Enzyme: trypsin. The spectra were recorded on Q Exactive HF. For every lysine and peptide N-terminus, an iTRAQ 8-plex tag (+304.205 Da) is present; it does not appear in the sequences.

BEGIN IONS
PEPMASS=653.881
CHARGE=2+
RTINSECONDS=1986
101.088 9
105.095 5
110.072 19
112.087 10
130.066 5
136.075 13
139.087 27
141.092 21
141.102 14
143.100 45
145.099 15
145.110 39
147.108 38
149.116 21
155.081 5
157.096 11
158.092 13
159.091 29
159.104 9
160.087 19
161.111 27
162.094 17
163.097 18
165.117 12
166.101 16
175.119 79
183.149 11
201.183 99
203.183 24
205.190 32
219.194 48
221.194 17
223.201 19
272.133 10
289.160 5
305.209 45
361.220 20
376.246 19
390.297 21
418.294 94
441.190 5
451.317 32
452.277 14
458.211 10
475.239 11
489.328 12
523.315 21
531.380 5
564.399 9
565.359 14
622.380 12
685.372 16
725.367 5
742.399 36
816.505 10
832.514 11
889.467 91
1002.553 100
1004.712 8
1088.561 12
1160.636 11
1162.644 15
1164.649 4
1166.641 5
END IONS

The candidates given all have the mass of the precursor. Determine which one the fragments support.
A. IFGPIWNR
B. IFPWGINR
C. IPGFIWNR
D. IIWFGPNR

The peptide is IFGPIWNR (A). Matched ions (b and y): 10 for A, 6 for B, 6 for C and 5 for D.

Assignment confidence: 99%
Peak annotations: y1 = 175.12, y2 = 289.16, y3 = 475.24, y5 = 685.37, y6 = 742.40, y7 = 889.47, b1 = 418.29, b2 = 565.36, b3 = 622.38, b5 = 832.51, y1-NH3 = 158.09, y2-NH3 = 272.13, y3-NH3 = 458.21, y6-NH3 = 725.37, a1 = 390.30, Imm-R-NH3 = 112.09, Imm-W = 159.09, cleaved tag = 305.21